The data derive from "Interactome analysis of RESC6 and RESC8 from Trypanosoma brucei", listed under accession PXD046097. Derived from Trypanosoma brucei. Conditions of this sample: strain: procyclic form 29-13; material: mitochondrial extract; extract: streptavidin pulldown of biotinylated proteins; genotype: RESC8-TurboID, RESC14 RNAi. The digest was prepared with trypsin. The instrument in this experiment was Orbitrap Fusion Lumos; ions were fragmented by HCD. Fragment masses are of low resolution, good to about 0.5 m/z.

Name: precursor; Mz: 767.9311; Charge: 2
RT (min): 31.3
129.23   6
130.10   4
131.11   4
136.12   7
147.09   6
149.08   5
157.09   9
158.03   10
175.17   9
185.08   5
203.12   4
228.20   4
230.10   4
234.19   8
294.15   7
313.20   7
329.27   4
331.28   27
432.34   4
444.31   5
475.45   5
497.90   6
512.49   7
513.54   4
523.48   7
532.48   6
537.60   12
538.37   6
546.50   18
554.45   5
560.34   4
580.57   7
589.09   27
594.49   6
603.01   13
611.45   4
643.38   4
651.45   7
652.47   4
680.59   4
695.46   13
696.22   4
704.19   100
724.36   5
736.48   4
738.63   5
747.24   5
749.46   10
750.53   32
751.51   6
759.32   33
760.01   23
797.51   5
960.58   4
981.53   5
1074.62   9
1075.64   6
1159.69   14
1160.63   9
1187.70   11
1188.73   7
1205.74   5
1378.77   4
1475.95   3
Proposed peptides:
* RQIRPYYNLPSK: confident
Mods: none
Molecular formula: C70H111N21O18
Monoisotopic mass: 1533.8416 Da
Cleavages seen: 7 of 11
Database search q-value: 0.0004
Taxon: Trypanosoma brucei
Stretches of unproven order: Q2-R4, Y6-N8
Peak labels: 147.09 -> y1 | 234.19 -> y2 | 331.28 -> y3 | 444.31 -> y4 | 981.53 -> y8 | 1378.77 -> y11 | 554.45 -> b4 | 651.45 -> b5 | 546.50 -> b8²⁺ | 603.01 -> b9²⁺ | 313.20 -> y3-H2O | 797.51 -> b6-NH3 | 960.58 -> b7-NH3 | 1074.62 -> b8-NH3 | 1187.70 -> b9-NH3 | 537.60 -> b4-NH3 or b8-H2O²⁺ | 759.32 -> prec-H2O²⁺ | 136.12 -> Y immonium | 652.47 -> b5+i | 1075.64 -> b8-NH3+i | 1188.73 -> b9-NH3+i